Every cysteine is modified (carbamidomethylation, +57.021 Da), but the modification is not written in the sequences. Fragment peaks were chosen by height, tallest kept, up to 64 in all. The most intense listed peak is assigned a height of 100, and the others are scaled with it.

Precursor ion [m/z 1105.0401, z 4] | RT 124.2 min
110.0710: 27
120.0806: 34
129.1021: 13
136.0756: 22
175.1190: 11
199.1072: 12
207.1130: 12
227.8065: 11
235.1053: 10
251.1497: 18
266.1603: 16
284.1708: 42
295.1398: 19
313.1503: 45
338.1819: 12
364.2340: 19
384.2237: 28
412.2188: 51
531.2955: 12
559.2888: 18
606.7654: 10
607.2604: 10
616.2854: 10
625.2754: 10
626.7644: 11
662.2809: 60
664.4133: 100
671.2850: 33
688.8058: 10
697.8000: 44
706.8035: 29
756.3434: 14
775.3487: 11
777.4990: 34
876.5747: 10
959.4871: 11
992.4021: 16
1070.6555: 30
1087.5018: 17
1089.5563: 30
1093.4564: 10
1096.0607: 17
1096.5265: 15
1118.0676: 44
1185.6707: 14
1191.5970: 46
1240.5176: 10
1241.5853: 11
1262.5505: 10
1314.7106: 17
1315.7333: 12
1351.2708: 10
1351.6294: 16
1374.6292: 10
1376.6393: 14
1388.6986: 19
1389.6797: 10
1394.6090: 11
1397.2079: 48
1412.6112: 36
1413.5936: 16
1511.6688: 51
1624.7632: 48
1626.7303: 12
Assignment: AYFQQHGCTFTAVIPTNVFGPYDNFNIEDGHVLPGLIHK
Confidence in the match: 0.99
Monoisotopic mass: 4416.1426 Da
Intensity explained: 80%
Taxon: Mus musculus
Assignments:
y2	284.17
y6	664.41
y7	777.50
y8	876.57
y10	1070.66
y11	1185.67
y12	1314.71
y17++	959.49
y19++	1089.56
y20++	1118.07
y21++	1191.60
y25++	1397.21
b2	235.11
b6	775.35
b8	992.40
b9	1093.46
b10	1240.52
b11++	671.29
b12	1412.61
b12++	706.80
b13	1511.67
b13++	756.34
b14	1624.76
y1-H2O	129.10
y2-H2O	266.16
y25-NH3++	1388.70
b11-H2O++	662.28
b12-H2O	1394.61
b12-H2O++	697.80
b22-H2O++	1241.59
a2	207.11
internal PT	199.11
internal IH	251.15
internal PTN-H2O	295.14
internal PTN	313.15
internal LIH	364.23
internal PTNV	412.22
internal PTNVF	559.29
Imm-H	110.07
Imm-F	120.08
Imm-Y	136.08

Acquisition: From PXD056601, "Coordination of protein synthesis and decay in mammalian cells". The biological source of the sample is Mus musculus. Digested with trypsin. The fragmentation method was HCD, and the measurements were made on Orbitrap Exploris 480.